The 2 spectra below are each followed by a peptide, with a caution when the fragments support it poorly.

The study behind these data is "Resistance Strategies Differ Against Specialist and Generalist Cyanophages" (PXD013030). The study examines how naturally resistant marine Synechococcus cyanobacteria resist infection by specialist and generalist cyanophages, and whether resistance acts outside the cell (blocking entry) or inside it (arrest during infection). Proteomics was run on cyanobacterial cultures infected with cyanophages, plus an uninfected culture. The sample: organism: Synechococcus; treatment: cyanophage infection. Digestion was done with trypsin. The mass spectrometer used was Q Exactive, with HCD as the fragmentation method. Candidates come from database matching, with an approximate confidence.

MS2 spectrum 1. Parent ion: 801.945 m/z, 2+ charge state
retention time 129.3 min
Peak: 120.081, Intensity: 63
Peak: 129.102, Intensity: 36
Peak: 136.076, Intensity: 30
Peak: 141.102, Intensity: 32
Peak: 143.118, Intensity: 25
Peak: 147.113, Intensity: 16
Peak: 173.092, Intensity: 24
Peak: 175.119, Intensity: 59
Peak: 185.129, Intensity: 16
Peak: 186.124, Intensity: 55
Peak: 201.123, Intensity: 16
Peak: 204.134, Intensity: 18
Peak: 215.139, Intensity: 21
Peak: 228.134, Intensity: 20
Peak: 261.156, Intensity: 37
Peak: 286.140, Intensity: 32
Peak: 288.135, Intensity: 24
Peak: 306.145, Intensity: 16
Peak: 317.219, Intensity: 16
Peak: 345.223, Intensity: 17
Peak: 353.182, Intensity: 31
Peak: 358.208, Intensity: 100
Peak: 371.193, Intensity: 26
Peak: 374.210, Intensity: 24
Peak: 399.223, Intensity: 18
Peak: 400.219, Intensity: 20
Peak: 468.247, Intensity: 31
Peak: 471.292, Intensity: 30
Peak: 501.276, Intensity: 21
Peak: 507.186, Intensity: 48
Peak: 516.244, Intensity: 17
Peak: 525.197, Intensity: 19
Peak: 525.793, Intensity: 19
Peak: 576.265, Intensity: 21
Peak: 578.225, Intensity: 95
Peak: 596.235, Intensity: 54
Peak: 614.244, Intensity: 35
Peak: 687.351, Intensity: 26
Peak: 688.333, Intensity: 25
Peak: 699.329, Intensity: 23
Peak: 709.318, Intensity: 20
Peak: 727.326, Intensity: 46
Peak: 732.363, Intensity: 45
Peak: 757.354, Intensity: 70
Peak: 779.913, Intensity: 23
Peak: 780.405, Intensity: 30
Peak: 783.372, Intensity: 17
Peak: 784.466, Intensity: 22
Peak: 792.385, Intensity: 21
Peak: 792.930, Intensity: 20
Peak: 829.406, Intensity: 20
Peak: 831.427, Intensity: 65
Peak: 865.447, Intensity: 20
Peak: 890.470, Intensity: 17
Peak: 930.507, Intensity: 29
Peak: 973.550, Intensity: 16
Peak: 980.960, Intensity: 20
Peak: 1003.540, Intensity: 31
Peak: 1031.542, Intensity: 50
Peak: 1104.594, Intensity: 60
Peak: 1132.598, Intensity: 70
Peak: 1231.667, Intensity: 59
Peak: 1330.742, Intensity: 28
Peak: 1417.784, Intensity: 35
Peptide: K[Carbamidomethyl]SVVTTVVTAADAAGR (75%); else [Carbamidomethyl]-KSVVTTVVTAADAAGR (10%)
Positional isomers that this scan does not fully resolve.
Neutral mass: 1601.875 Da
Fragment annotation, assuming the first: 175.12 = y(1); 374.21 = y(4); 732.36 = y(8); 831.43 = y(9); 930.51 = y(10); 1031.54 = y(11); 1132.60 = y(12); 1231.67 = y(13); 1330.74 = y(14); 1417.78 = y(15); 471.29 = b(4); 792.93 = precursor-18^2

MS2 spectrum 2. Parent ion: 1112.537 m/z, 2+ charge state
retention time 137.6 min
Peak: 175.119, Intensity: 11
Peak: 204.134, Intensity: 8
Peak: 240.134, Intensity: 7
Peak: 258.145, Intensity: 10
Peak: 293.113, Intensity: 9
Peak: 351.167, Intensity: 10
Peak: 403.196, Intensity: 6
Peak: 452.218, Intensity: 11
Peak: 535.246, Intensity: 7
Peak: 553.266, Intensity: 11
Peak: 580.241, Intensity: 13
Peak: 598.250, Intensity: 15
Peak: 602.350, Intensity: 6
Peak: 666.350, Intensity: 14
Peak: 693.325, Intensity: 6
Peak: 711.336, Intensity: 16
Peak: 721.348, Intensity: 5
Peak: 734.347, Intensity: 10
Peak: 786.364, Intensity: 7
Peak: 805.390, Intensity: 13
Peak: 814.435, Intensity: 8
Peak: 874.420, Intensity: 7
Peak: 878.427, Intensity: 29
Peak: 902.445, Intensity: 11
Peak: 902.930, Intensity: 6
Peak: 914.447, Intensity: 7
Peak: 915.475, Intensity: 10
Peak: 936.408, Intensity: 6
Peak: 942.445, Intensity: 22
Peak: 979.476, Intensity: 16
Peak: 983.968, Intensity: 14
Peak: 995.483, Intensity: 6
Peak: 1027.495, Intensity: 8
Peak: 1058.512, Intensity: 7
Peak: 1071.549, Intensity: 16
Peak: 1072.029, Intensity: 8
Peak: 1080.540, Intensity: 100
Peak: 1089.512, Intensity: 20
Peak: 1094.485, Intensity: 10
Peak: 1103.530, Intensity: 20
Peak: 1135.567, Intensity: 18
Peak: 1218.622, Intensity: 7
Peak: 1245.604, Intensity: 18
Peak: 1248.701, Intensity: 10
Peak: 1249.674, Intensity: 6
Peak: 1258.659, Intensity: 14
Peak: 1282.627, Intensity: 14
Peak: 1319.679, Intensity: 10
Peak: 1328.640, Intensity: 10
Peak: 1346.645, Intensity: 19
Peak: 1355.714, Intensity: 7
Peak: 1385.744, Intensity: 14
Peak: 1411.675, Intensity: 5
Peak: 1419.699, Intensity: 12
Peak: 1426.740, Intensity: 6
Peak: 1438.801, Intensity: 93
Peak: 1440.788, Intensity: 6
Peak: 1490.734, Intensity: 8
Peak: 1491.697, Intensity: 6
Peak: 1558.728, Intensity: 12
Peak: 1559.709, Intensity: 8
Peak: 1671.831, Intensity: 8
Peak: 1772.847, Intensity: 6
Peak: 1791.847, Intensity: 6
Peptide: [Carbamidomethyl]-ISYGGAQAHFGVTPDLTTM[Oxidation]GK (80%)
Neutral mass: 2223.059 Da
Fragment annotation: 204.13 = y(2); 351.17 = y(3); 452.22 = y(4); 553.27 = y(5); 666.35 = y(6); 878.43 = y(8); 979.48 = y(9); 1135.57 = y(11); 1282.63 = y(12); 1419.70 = y(13); 1490.73 = y(14); 902.45 = y(18)^2; 983.97 = y(19)^2; 1027.50 = y(20)^2; 258.15 = b(2); 535.25 = b(5); 734.35 = b(7); 805.39 = b(8); 942.45 = b(9); 1089.51 = b(10); 1245.60 = b(12); 1346.65 = b(13); 1558.73 = b(15); 1671.83 = b(16); 1772.85 = b(17); 602.35 = y(6)-64; 814.44 = y(8)-64; 915.48 = y(9)-64; 1426.74 = y(14)-64; 995.48 = y(20)-64^2; 240.13 = b(2)-18; 403.20 = b(3)-18; 1328.64 = b(13)-18; 914.45 = a(9); 1080.54 = precursor-64^2; 1103.53 = precursor-18^2